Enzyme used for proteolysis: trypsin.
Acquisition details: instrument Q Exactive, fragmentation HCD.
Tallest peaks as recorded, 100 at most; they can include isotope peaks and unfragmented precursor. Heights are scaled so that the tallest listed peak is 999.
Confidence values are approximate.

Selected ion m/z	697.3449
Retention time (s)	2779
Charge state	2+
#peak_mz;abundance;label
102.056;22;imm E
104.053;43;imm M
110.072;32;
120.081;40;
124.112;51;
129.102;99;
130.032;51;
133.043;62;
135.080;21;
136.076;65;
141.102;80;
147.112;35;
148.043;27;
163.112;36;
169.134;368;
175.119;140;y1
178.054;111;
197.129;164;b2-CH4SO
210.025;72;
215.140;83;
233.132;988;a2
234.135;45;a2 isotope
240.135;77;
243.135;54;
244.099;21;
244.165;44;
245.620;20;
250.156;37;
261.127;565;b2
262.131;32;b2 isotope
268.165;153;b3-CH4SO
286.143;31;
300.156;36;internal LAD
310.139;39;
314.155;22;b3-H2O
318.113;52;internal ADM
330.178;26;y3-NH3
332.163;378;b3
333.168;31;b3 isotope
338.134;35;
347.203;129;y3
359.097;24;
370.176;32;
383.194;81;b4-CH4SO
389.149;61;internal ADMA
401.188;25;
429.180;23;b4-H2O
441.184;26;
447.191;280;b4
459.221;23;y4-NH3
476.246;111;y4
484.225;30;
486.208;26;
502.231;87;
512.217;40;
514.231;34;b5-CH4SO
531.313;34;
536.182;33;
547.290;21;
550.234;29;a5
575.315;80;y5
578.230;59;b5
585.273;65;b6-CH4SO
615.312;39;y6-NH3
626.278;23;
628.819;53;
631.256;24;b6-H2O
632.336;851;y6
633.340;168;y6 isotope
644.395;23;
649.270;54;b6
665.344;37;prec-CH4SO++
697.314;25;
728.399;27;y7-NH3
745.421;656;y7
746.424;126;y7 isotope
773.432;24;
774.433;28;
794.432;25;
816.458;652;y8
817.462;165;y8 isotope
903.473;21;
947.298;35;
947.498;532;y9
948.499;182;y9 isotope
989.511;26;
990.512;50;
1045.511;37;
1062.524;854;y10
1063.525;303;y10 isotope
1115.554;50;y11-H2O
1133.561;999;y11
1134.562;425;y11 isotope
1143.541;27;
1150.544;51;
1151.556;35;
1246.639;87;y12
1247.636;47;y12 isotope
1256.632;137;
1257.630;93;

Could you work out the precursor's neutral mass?
Take the m/z, subtract 1.00728, multiply what remains by 2, and you get 1392.675 Da.

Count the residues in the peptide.
13 amino acid residues.

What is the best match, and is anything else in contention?
M[Oxidation]LADMAIGVETAR
Confidence: 99%
Close rivals: none in contention

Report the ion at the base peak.
What appears at m/z 1133.561 is y11, namely the last 11 residues (ADMAIGVETAR), charge 1+.

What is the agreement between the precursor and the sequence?
Expected m/z 697.3443; deviation +0.8 ppm.

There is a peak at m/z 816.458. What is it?
m/z 816.458 is identified as y8, representing the last 8 residues (AIGVETAR), charge 1+.

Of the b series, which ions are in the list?
b2, b3, b4, b5 and b6.